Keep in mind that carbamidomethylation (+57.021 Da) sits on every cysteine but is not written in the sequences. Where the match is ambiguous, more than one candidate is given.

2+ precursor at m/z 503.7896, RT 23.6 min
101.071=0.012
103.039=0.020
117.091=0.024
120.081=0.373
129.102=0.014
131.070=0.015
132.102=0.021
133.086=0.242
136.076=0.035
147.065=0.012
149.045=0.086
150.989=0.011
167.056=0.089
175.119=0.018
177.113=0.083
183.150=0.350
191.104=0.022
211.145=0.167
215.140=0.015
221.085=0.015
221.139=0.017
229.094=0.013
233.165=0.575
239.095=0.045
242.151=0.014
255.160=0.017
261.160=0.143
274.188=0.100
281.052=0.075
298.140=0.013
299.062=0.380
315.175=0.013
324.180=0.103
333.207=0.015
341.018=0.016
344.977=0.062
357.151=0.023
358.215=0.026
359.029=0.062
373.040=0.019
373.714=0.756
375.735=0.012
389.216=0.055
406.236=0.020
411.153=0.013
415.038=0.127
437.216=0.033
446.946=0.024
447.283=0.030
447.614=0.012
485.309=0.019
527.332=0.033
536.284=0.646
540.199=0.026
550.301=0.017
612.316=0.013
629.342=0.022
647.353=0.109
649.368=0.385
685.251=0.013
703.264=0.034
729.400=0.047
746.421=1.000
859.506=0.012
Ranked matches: {"FLPLFDRV": "confident, 99%"}
Molecular formula: C50H75N11O11
Share of listed intensity explained: 68%
Bond coverage: 6 of 7
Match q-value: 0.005
Taxon: Homo sapiens
Observed mass: 1005.565 Da
Residues the ladder does not order: R7-V8
Peak assignments: y2 274.188 | y3 389.216 | y4 536.284 | y5 649.368 | y6 746.421 | y6 2+ 373.714 | y7 859.506 | b2 261.160 | b3 358.215 | y6-NH3 729.400 | a2 233.165 | internal LP-CO 183.150 | internal LP 211.145 | internal PLFDR 629.342 | imm F 120.081

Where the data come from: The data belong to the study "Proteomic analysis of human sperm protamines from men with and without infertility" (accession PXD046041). The sample material stems from Homo sapiens. Experimental condition: material: sperm; extract: acid-extracted protamines, gel bands of protamine 1 and 2. Protease used: trypsin. What were the spectra measured on? Orbitrap Fusion Lumos.